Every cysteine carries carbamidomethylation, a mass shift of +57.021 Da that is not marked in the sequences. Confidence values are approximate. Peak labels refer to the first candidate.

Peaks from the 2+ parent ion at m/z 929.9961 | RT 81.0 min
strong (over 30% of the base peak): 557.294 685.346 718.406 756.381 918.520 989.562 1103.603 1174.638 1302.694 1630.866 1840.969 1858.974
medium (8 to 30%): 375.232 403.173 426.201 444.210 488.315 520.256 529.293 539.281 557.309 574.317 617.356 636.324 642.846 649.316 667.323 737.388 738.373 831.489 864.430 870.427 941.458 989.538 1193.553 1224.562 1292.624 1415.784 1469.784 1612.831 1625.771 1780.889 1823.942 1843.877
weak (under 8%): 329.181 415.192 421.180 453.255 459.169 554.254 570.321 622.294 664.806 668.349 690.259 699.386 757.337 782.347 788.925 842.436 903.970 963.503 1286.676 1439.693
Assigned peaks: 375.232 -> y3+ | 488.315 -> y4+ | 617.356 -> y5+ | 718.406 -> y6+ | 831.489 -> y7+ | 918.520 -> y8+ | 989.562 -> y9+ | 1103.603 -> y10+ | 1174.638 -> y11+ | 1302.694 -> y12+ | 1415.784 -> y13+ | 1630.866 -> y16+ | 444.210 -> b5+ | 557.294 -> b6+ | 685.346 -> b7+ | 756.381 -> b8+ | 870.427 -> b9+ | 941.458 -> b10+ | 642.846 -> y12-H2O++ | 699.386 -> y13-H2O++ | 1469.784 -> y14-NH3+ | 426.201 -> b5-H2O+ | 539.281 -> b6-H2O+ | 738.373 -> b8-H2O+ | 529.293 -> a6+ | 842.436 -> a9+ | 1858.974 -> parent+ | 329.181 -> int(IGSA)
Interpretation: DIGSALQANASLTELSLR
P(correct): 0.99
Modifications: none
Elemental formula: C78H135N23O29
Calculated mass: 1857.9796 Da
Intensity explained: 67%
Backbone bonds with an ion: 12 of 17
Protein: Ribonuclease inhibitor (RNH1, A0AAA9SSX1)
Organism: Bos taurus
Precursor neutral mass: 1857.978 Da
Order not shown by the fragments: D1-I2, G3-A5, S16-R18

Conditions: Biological source: Bos taurus. Embryo pools lysed, reduced, alkylated and Trypsin/LysC digested with PreOmics iST kit; one embryo-equivalent (~300 ng) on Aurora C18 nanoLC column, 120 min gradient, timsTOF Pro DDA-PASEF; spectral counting quantification. Conditions of this sample: strain: Holstein (donor dams); material: pooled embryos; setting: developed in vivo; time: 8-12 cell stage. Proteolytic enzyme: trypsin. Mass spectrometer used: timsTOF Pro.